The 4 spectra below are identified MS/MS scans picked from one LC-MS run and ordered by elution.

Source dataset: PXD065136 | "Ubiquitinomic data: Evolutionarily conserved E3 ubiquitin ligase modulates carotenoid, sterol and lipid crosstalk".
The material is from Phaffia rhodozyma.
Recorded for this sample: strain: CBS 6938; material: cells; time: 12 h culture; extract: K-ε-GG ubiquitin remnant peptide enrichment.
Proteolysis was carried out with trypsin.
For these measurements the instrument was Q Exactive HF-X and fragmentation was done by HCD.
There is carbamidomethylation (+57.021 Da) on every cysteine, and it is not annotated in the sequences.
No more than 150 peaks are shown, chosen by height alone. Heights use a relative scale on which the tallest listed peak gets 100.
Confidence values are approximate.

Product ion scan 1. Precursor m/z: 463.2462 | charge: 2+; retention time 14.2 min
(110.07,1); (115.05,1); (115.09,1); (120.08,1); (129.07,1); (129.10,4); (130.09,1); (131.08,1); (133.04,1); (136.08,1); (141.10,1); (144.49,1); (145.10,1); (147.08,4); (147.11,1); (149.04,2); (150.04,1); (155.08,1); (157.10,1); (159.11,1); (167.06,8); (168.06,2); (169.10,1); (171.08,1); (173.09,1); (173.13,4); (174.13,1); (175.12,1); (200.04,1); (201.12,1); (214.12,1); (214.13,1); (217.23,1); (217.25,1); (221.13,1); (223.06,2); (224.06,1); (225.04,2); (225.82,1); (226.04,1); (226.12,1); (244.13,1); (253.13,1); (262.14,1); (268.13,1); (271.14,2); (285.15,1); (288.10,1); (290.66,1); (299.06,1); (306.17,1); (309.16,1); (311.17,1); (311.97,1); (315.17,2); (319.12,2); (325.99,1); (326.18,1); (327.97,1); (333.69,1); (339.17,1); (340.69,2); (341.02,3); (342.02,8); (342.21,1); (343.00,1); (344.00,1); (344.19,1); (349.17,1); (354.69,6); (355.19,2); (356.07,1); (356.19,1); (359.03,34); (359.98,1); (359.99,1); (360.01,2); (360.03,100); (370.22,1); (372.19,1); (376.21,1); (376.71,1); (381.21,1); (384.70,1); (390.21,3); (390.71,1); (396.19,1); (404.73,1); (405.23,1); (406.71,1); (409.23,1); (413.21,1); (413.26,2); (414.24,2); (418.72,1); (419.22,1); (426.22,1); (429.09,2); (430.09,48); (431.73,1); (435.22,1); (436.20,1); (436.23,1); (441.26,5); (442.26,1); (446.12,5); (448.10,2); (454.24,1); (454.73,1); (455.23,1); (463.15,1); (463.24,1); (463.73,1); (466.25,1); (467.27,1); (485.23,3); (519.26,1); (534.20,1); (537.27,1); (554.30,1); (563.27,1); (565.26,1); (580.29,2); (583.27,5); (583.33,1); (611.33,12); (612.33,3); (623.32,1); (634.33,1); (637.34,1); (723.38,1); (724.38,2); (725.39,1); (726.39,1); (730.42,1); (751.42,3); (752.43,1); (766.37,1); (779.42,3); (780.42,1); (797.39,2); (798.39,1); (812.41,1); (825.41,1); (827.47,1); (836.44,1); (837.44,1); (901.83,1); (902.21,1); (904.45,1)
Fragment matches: 175.12 = y1 +R; 554.30 = y4 +IEH; 611.33 = y5 +G; 306.17 = y5(2+); 797.39 = y7 +AD; 315.17 = b3 +KAD; 372.19 = b4 +G; 344.19 = a4; 454.24 = p-H2O(2+); 454.73 = p-NH3(2+); 463.24 = p(2+); 110.07 = immonium H; 455.23 = p-NH3(2+) iso1; 612.33 = y5 iso1; 798.39 = y7 iso1
Best match: KADGIEHR
Confidence: probable, 90%
Modified residues: none | Theoretical neutral mass: 924.4777 Da | Intensity explained: 8% | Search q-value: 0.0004 | Source protein: 5'-3' exoribonuclease 1 (A0A0F7SRN3) | Observed mass: 924.478 Da | Order taken from the database: A2-D3, I5-H7

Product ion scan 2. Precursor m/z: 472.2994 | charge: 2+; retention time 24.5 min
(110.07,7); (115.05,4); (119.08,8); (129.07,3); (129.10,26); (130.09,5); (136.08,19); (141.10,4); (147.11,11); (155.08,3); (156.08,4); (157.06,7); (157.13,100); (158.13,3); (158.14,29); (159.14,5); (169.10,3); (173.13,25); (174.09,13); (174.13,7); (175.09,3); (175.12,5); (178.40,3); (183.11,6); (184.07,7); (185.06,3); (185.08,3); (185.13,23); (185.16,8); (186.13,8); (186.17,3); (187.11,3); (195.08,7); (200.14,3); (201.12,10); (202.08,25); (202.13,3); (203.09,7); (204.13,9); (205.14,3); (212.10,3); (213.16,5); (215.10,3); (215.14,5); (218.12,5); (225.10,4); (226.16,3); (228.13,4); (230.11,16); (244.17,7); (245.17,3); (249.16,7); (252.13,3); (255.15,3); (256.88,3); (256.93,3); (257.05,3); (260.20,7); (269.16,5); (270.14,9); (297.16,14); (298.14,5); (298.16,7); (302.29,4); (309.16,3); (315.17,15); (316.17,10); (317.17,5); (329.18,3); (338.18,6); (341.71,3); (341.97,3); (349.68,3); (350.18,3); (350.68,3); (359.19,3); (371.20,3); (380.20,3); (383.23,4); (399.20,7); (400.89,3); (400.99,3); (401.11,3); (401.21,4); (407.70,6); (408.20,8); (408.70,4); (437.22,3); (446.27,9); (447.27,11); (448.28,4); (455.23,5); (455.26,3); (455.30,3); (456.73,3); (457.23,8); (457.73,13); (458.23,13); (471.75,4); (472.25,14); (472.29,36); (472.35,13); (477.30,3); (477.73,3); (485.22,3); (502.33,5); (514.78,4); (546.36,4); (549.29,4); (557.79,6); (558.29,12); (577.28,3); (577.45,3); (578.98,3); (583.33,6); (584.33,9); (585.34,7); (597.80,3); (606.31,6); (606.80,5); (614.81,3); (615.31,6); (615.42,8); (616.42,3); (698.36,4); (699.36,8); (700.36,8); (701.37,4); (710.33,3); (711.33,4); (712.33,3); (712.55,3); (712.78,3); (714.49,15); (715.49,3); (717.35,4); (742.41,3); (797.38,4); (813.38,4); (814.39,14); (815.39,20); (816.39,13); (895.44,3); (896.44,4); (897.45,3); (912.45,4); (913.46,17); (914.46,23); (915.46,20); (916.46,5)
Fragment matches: 147.11 = y1 +K; 260.20 = y2 +L; 502.33 = y3 +K(gg); 615.42 = y4 +L; 714.49 = y5 +V; 230.11 = b2 +TQ; 329.18 = b3 +V; 129.10 = y1-H2O; 130.09 = y1-NH3; 212.10 = b2-H2O; 616.42 = y4 iso1; 715.49 = y5 iso1
Best match: TQVLK(gg)LK
Confidence: probable, 90%
Modified residues: a diglycine remnant of ubiquitin on K5 | Theoretical neutral mass: 942.5862 Da | Intensity explained: 10% | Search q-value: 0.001 | Source protein: Uncharacterized protein CLU1/cluA/TIF31 involved in mitochondrial morphology/distribution, also found associated with eIF-3 (A0A0F7SHE6) | Observed mass: 942.584 Da | Order taken from the database: T1-Q2

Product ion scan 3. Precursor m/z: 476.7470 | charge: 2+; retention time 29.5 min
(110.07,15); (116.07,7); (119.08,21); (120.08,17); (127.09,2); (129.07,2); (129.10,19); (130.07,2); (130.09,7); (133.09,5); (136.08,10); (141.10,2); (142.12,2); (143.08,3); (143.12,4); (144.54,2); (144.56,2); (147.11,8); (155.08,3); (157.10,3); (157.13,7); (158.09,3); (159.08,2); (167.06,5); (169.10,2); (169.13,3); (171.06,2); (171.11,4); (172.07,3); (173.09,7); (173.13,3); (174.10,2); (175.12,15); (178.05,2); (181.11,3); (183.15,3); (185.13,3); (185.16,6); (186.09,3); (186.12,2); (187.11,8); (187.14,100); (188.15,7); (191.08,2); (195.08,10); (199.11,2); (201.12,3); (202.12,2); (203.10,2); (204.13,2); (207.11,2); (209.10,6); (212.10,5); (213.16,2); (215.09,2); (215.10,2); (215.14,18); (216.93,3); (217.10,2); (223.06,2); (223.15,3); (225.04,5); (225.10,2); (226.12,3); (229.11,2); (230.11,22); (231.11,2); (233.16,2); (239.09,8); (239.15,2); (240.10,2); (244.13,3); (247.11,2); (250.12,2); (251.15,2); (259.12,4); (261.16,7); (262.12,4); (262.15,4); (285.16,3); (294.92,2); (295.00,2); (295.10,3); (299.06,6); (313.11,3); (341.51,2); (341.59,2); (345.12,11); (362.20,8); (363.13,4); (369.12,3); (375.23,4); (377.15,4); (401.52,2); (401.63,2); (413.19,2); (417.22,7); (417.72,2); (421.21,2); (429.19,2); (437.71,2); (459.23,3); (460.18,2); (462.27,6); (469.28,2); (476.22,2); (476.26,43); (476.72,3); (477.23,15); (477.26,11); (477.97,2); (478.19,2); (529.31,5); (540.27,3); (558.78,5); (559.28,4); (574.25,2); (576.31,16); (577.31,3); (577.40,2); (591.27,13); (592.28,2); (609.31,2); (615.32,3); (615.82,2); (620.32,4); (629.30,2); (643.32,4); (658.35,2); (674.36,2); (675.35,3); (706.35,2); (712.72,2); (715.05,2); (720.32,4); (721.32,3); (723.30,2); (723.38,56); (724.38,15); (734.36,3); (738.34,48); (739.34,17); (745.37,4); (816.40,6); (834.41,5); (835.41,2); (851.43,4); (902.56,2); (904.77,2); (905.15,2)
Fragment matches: 175.12 = y1 +R; 262.15 = y2 +S; 375.23 = y3 +L; 462.27 = y4 +S; 576.31 = y5 +N; 723.38 = y6 +F; 851.43 = y7 +Q; 230.11 = b2 +TQ; 158.09 = y1-NH3; 706.35 = y6-NH3; 834.41 = y7-NH3; 417.22 = y7-H2O(2+); 212.10 = b2-H2O; 202.12 = a2; 120.08 = immonium F; 231.11 = b2 iso1; 417.72 = y7-H2O(2+) iso1; 577.31 = y5 iso1; 724.38 = y6 iso1; 835.41 = y7-NH3 iso1
Best match: TQFNSLSR
Confidence: secure, 99%
Modified residues: none | Theoretical neutral mass: 951.4774 Da | Intensity explained: 21% | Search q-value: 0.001 | Source protein: RhoGEF GTPase (A0A0F7SJD3) | Observed mass: 951.479 Da | Order taken from the database: none

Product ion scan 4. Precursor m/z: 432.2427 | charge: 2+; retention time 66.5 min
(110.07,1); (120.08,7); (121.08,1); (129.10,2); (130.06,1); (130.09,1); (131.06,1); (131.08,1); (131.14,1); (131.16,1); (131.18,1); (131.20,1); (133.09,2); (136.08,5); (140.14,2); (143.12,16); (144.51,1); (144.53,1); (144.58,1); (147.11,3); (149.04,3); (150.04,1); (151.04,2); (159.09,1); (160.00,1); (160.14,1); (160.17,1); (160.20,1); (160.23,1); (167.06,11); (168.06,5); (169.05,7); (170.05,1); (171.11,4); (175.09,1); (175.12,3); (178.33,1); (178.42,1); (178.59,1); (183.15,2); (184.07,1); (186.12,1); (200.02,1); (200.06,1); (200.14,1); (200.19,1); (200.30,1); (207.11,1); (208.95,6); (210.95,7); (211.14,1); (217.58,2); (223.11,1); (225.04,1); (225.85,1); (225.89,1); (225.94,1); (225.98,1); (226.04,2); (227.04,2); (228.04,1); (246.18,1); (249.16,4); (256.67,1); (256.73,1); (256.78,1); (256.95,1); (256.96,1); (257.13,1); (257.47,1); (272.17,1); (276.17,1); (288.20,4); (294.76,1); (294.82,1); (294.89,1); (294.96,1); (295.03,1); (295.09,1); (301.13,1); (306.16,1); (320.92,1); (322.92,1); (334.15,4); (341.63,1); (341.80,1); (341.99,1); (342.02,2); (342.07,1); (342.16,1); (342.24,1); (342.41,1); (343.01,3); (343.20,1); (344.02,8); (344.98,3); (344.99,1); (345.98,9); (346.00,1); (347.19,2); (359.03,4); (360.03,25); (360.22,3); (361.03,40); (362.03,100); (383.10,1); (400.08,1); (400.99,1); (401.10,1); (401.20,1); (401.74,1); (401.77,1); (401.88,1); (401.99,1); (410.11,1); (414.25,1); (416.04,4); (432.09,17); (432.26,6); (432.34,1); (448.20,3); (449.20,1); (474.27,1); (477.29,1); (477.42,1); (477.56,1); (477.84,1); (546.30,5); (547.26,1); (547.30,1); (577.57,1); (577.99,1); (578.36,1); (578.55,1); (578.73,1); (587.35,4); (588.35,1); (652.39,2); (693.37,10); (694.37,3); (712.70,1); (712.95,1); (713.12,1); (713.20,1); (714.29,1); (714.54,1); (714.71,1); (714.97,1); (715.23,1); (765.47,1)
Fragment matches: 147.11 = y1 +K; 246.18 = y2 +V; 360.22 = y3 +N; 546.30 = y4 +W; 693.37 = y5 +F; 347.19 = y5(2+); 171.11 = b2 +AV; 129.10 = y1-H2O; 130.09 = y1-NH3; 343.20 = y3-NH3; 143.12 = a2; 120.08 = immonium F; 159.09 = immonium W; 121.08 = immonium F iso1; 547.30 = y4 iso1; 694.37 = y5 iso1
Best match: AVFWNVK
Confidence: probable, 90%
Modified residues: none | Theoretical neutral mass: 862.4701 Da | Intensity explained: 13% | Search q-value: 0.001 | Source protein: Pre-mrna-processing-splicing factor (A0A0F7STH4) | Observed mass: 862.471 Da | Order taken from the database: A1-V2